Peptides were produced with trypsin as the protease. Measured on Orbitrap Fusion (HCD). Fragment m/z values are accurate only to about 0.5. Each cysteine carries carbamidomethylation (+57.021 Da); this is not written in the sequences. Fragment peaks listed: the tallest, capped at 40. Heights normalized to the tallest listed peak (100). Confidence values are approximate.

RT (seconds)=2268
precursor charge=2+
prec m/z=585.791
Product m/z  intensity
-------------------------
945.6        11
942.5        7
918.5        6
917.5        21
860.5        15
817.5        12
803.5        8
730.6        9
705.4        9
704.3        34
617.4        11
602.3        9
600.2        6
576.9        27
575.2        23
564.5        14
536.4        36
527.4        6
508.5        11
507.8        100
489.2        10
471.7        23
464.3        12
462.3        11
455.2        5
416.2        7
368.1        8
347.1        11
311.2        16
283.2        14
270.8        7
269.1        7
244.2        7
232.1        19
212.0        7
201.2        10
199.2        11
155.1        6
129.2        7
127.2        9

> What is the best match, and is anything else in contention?
VGPGGVEIDDGR, 99%

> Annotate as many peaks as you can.
507.8  y10++
536.4  y11++
704.3  y6
576.9  precursor-H2O++
575.2  y5
917.5  y9
232.1  y2
311.2  b4
860.5  y8
283.2  a4
462.3  y4
347.1  y3
705.4  y6 isotope
803.5  y7
368.1  b5
129.2  a2
527.4  y11-H2O++
918.5  y9 isotope

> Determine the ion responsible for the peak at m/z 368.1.
Peak at m/z 368.1, assigned b5: the first 5 residues (VGPGG), charge 1+.

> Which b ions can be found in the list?
b4 and b5.